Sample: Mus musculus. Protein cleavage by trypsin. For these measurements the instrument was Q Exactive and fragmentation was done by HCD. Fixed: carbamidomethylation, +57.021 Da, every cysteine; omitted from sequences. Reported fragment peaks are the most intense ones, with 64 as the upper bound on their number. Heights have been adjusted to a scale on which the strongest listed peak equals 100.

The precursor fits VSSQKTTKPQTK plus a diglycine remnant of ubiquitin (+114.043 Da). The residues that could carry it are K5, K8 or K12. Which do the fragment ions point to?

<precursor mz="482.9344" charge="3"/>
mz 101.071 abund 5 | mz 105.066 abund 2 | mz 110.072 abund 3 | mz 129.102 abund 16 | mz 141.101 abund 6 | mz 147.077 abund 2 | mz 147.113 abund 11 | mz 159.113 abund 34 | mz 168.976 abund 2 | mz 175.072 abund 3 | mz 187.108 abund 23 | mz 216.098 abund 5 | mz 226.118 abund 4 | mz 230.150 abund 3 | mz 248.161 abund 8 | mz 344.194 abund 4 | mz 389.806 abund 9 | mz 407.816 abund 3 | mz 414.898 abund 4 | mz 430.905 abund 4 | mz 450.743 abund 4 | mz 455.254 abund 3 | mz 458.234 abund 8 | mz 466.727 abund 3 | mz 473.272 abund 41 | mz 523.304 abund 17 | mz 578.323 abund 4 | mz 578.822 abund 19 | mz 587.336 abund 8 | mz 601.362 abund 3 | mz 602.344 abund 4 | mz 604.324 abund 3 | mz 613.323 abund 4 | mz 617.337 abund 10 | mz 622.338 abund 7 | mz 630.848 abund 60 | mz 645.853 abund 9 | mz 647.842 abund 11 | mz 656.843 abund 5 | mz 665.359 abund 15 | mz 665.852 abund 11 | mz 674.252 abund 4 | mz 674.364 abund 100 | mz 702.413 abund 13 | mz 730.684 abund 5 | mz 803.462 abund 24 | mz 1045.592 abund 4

The fragment evidence, y5 at 601.362, y6 at 702.413 and y7 at 803.462, agrees with K5 but not with K8. Checked against y4 at 473.272, y6 at 702.413 and y7 at 803.462: K5 fits, no fit for K12. The modified site is K5, giving VSSQK(+114.04)TTKPQTK.

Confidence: 0.99
Fragment matches: 147.11 [y1]; 248.16 [y2]; 473.27 [y4]; 601.36 [y5]; 702.41 [y6]; 803.46 [y7]; 1045.59 [y8]; 523.30 [y8(2+)]; 587.34 [y9(2+)]; 630.85 [y10(2+)]; 674.36 [y11(2+)]; 187.11 [b2]; 129.10 [y1-H2O]; 230.15 [y2-H2O]; 578.32 [y9-H2O(2+)]; 578.82 [y9-NH3(2+)]; 622.34 [y10-NH3(2+)]; 665.36 [y11-H2O(2+)]; 665.85 [y11-NH3(2+)]; 159.11 [a2]; 147.08 [internal SS-CO]; 175.07 [internal SS]; 216.10 [internal SQ]; 226.12 [internal PQ]; 344.19 [internal K(+114.04)T]; 458.23 [internal SQK(+114.04)]; 101.07 [immonium Q]